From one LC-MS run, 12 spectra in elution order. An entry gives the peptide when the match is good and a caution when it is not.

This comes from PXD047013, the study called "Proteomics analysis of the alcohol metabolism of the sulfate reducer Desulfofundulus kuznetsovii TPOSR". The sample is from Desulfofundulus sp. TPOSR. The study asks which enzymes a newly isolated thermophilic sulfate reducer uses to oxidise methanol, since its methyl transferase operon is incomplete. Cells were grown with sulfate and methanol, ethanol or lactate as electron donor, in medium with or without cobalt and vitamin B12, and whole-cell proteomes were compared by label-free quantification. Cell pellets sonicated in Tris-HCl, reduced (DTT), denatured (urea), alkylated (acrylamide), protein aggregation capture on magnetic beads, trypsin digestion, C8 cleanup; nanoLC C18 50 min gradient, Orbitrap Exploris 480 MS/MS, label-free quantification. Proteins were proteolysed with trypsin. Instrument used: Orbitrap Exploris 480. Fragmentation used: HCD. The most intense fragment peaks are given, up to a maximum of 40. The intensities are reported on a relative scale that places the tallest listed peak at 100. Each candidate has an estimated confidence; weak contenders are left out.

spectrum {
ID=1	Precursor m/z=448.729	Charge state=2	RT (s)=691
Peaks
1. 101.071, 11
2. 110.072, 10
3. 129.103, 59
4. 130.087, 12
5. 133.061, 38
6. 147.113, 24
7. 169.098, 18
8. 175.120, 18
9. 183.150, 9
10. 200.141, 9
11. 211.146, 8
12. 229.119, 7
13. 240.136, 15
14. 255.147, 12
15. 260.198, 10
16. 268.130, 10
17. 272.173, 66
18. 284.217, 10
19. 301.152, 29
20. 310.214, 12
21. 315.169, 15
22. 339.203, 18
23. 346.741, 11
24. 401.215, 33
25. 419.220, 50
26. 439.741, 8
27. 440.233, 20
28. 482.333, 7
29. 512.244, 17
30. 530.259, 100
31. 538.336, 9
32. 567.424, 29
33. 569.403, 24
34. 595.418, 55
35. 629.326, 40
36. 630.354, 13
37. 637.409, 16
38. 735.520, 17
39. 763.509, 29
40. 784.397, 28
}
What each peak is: [(175.120, "y1"), (240.136, "a3"), (255.147, "y2-NH3"), (268.130, "b3"), (272.173, "y2"), (315.169, "y5++"), (401.215, "y3"), (512.244, "y4-H2O"), (530.259, "y4"), (629.326, "y5")]
First choice: [Glu->pyro-Glu]-EGVVEEPR
Match confidence: favoured
Alternative assignments: none found

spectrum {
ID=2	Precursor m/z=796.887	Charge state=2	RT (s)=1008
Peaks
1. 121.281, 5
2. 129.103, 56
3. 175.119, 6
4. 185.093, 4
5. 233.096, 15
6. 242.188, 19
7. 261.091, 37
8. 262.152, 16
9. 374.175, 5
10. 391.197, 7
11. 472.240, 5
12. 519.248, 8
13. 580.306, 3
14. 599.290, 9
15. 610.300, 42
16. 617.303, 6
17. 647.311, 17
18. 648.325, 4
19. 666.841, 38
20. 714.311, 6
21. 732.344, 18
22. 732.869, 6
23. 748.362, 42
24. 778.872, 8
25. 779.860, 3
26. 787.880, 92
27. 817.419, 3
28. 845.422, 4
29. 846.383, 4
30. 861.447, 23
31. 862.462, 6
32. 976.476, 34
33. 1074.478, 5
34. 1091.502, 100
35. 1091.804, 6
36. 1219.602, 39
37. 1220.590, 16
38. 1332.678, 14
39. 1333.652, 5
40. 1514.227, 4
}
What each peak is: [(175.119, "y1"), (233.096, "a2"), (242.188, "internal LK"), (261.091, "b2"), (262.152, "y2"), (374.175, "b3"), (391.197, "y3"), (472.240, "internal LKDD"), (519.248, "y4"), (599.290, "b5-H2O"), (610.300, "y10++"), (617.303, "b5"), (647.311, "y5"), (666.841, "y11++"), (714.311, "b6-H2O"), (748.362, "y6"), (787.880, "precursor-H2O++"), (817.419, "a7"), (845.422, "b7"), (861.447, "y7"), (976.476, "y8"), (1074.478, "y9-NH3"), (1091.502, "y9"), (1219.602, "y10"), (1332.678, "y11")]
First choice: EMLKDDITQQESR
Match confidence: favoured
Alternative assignments: none found

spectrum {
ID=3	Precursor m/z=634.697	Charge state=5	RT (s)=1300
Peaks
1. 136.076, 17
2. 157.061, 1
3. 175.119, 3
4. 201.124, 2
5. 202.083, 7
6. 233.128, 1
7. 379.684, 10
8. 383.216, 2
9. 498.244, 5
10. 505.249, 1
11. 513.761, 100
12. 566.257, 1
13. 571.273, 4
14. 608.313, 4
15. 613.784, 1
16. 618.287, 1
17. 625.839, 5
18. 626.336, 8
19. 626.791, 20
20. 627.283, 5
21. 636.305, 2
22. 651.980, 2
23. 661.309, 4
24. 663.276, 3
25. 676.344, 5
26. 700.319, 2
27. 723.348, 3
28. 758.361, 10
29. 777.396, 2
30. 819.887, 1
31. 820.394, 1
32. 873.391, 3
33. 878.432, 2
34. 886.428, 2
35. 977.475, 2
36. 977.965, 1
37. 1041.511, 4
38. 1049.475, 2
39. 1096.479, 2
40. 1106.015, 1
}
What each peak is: [(136.076, "Imm-Y"), (175.119, "y1"), (202.083, "b2"), (379.684, "y6++"), (383.216, "y3"), (498.244, "y4"), (661.309, "y5"), (676.344, "b12++"), (758.361, "y6"), (873.391, "y7")]
First choice: SNLGLTHHMFGRDHAGVGT[Dehydrated]YYDPYDAHR
Match confidence: outside chance
Alternative assignments: SNLGLTHHMFGRD[Dehydrated]HAGVGTYYDPYDAHR - outside chance; SNLGLT[Dehydrated]HHMFGRDHAGVGTYYDPYDAHR - outside chance
Same sequence; the site is what is uncertain.

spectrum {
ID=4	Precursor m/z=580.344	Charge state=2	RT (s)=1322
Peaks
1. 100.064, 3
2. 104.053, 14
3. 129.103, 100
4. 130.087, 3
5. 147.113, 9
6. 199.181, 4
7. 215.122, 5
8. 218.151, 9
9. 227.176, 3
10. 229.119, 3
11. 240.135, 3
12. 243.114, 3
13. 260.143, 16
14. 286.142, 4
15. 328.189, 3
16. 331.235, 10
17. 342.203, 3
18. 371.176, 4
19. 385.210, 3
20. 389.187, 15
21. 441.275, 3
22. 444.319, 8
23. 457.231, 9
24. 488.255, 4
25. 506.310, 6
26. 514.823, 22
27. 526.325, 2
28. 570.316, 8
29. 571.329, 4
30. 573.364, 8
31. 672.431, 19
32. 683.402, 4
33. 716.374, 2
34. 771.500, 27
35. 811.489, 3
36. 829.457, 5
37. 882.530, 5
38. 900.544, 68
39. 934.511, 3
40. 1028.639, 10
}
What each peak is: no assignments
First choice: unidentified

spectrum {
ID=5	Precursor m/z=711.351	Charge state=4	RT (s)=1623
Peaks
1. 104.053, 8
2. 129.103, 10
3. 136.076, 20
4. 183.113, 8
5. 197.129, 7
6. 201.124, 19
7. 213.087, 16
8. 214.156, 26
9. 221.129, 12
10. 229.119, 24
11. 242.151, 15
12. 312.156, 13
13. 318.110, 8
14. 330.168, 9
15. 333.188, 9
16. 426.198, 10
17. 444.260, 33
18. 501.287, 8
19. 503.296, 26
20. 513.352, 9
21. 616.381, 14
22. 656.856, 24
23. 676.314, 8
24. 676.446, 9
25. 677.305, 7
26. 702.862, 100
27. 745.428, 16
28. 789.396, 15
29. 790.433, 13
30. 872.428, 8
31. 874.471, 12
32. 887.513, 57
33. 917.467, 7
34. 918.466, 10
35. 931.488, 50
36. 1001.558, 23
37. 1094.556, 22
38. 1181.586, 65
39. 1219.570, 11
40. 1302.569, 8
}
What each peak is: [(104.053, "Imm-M"), (129.103, "y1-H2O"), (136.076, "Imm-Y"), (201.124, "a2"), (229.119, "b2"), (312.156, "b3-H2O"), (330.168, "b3"), (426.198, "internal PDVN"), (444.260, "y7++"), (501.287, "y8++"), (513.352, "y4"), (656.856, "y11++"), (789.396, "y20+++"), (872.428, "y15-NH3++"), (887.513, "y7"), (1001.558, "y8")]
First choice: LDTFEQYKGMTTDPDVNPNYIRPK
Match confidence: probable
Alternative assignments: none found
Theoretical neutral mass: 2841.3643 Da
Share of listed intensity explained: 37%
Cleavages seen: 7 of 23

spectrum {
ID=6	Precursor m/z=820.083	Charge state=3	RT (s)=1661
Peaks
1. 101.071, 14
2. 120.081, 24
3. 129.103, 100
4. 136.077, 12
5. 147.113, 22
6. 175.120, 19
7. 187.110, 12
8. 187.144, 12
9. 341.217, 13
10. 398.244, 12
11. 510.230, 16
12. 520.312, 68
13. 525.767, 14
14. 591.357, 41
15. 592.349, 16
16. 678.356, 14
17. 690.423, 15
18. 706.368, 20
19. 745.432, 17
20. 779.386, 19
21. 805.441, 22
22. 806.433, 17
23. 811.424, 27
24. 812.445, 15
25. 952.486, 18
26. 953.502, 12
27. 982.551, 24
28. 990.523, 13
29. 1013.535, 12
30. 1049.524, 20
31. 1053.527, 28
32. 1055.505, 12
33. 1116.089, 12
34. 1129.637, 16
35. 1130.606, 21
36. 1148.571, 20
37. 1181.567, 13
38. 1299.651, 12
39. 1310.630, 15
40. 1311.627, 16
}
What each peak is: no assignments
First choice: unidentified

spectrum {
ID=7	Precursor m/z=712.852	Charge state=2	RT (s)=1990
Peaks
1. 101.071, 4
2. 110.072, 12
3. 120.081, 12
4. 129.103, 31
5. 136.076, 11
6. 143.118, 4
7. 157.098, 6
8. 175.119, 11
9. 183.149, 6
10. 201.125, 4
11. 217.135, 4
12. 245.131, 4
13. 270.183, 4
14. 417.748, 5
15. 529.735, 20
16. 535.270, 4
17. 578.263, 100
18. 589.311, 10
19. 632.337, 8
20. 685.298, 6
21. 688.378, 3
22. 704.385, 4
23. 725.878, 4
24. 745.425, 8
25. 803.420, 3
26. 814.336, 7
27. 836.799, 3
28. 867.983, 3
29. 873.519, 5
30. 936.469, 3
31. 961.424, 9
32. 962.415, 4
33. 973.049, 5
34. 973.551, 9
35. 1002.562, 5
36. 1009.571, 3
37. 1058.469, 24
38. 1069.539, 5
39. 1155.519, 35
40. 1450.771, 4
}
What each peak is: [(120.081, "Imm-F"), (129.103, "a2"), (136.076, "Imm-Y"), (157.098, "b2"), (175.119, "y1"), (217.135, "internal PF-CO"), (245.131, "internal PF"), (270.183, "b3"), (529.735, "y8++"), (578.263, "y9++"), (685.298, "y5"), (814.336, "y6"), (961.424, "y7"), (1058.469, "y8"), (1155.519, "y9")]
First choice: GVIPPFEM[Oxidation]GYE[Methyl]R
Match confidence: probable
Alternative assignments: none found
Theoretical neutral mass: 1423.6806 Da
Share of listed intensity explained: 68%
Cleavages seen: 7 of 11

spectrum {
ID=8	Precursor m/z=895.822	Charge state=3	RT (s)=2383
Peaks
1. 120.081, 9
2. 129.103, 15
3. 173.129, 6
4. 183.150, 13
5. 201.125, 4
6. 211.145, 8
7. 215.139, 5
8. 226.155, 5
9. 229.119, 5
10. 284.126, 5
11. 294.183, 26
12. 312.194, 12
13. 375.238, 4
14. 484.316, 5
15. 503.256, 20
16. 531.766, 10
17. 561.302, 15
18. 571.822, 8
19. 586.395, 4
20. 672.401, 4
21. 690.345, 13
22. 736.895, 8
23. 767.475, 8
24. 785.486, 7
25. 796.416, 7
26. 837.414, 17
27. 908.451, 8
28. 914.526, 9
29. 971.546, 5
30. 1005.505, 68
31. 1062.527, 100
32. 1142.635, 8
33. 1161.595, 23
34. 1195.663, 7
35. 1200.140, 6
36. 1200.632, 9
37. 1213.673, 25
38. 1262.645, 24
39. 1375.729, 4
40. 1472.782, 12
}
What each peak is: no assignments
First choice: no confident match

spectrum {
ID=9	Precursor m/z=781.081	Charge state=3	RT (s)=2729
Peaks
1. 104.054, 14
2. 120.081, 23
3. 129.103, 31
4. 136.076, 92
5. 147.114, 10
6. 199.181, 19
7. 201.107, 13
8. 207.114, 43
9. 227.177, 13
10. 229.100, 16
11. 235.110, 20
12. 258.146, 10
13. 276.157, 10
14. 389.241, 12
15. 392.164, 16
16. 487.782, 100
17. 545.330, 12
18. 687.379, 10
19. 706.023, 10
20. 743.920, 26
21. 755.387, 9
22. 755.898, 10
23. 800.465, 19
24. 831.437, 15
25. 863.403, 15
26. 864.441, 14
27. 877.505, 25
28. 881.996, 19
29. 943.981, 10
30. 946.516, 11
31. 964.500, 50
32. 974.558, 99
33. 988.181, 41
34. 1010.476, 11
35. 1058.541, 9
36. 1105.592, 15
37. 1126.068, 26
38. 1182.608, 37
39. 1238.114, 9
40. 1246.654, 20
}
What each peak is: [(104.054, "Imm-M"), (120.081, "Imm-F"), (136.076, "Imm-Y"), (199.181, "a2"), (201.107, "internal PM-CO"), (227.177, "b2"), (229.100, "internal PM"), (392.164, "internal PMY"), (487.782, "y10++"), (755.387, "y15++"), (877.505, "y9"), (943.981, "y18++"), (974.558, "y10"), (1105.592, "y11")]
First choice: LLPMYTLGAEFMPPGIHAGGLR
Match confidence: probable
Alternative assignments: none found
Theoretical neutral mass: 2340.2123 Da
Share of listed intensity explained: 48%
Cleavages seen: 6 of 21

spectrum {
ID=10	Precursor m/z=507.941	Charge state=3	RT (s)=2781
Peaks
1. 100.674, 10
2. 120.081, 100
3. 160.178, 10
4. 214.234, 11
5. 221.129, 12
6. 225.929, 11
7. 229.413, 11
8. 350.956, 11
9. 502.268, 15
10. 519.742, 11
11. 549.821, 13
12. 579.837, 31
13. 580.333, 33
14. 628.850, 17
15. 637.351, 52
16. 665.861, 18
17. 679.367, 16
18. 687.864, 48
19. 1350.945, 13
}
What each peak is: no assignments
First choice: unassigned

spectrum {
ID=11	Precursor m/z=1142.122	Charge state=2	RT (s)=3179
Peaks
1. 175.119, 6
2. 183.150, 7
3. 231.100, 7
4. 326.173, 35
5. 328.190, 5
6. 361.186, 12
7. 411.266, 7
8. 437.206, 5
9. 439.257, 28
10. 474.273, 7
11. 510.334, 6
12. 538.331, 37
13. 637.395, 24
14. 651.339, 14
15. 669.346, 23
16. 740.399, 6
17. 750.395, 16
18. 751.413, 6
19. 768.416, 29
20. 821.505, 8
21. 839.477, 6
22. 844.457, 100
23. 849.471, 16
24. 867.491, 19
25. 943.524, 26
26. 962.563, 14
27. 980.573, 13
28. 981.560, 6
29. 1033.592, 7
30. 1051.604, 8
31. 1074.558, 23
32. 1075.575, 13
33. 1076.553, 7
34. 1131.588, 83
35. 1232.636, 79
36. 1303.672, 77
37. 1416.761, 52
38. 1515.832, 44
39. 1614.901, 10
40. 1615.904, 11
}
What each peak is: no assignments
First choice: no reliable match

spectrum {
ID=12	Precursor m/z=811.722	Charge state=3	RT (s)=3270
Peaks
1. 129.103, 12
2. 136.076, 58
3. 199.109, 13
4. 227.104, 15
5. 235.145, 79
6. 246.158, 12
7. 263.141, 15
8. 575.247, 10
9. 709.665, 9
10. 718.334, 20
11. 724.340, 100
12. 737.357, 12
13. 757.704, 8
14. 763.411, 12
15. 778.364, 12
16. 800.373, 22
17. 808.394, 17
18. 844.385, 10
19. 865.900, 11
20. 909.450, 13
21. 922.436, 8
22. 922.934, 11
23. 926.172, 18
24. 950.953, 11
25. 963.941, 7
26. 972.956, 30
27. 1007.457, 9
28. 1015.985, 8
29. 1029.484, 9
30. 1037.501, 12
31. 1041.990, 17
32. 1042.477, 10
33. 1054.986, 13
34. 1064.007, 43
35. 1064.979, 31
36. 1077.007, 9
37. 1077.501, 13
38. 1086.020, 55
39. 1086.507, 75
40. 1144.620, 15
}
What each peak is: [(136.076, "Imm-Y"), (199.109, "internal PE-CO"), (227.104, "internal PE"), (235.145, "a2"), (246.158, "y2"), (263.141, "b2"), (737.357, "y6"), (800.373, "y14++"), (808.394, "y7"), (865.900, "y15++"), (909.450, "y8"), (922.436, "y16++"), (922.934, "y16++ iso1"), (963.941, "y17-H2O++"), (972.956, "y17++"), (1037.501, "y18++"), (1077.007, "y19-H2O++"), (1077.501, "y19-NH3++"), (1086.020, "y19++")]
First choice: YVPETLMPALEELTAAYQEAR with a potassium ion in place of a proton (+37.956 Da); the site is not settled
Match confidence: probable
Alternative assignments: none found